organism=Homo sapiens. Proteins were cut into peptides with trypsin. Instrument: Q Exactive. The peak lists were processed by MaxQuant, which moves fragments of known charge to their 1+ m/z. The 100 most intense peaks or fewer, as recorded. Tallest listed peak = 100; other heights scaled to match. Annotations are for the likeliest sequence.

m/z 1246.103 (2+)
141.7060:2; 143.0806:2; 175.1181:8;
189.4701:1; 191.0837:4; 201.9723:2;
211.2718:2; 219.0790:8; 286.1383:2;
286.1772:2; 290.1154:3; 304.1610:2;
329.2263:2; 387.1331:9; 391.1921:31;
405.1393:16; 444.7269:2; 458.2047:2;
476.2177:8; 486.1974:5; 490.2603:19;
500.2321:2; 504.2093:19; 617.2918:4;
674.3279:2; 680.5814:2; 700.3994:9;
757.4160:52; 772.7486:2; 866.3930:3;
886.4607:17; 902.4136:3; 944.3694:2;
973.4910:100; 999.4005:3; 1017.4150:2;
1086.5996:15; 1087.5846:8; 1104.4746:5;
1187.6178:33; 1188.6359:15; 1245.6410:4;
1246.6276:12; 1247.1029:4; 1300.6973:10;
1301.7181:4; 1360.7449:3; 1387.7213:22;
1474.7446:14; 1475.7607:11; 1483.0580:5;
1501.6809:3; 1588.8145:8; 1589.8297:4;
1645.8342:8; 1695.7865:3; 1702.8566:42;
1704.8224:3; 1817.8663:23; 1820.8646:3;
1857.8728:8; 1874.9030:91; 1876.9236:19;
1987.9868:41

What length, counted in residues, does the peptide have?
Length: 25 residues.

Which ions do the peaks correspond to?
y1 (175.1181) | y2 (304.1610) | y3 (391.1921) | y4 (490.2603) | y6 (700.3994) | y7 (757.4160) | y8 (886.4607) | y9 (973.4910) | y11 (1187.6178) | y12 (1300.6973) | y13 (1387.7213) | y15 (1588.8145) | y16 (1645.8342) | y17 (1702.8566) | y18 (1817.8663) | y19 (1874.9030) | y20 (1987.9868) | b2 (219.0790) | b3 (290.1154) | b4 (405.1393) | b5 (504.2093) | b6 (617.2918) | b11 (1017.4150) | y19-NH3 (1857.8728) | b4-H2O (387.1331) | b5-H2O (486.1974) | b16-NH3 (1501.6809) | a2 (191.0837) | a5 (476.2177) | ADV internal (286.1383) | y15 iso1 (1589.8297)

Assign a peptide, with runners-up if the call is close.
- SMADVLGDGGNSSLTISEGPIVSER	near certain

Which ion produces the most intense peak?
The peak at m/z 973.4910 is y9: the last 9 residues (SEGPIVSER), charge 1+.

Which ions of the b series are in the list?
b2, b3, b4, b5, b6 and b11.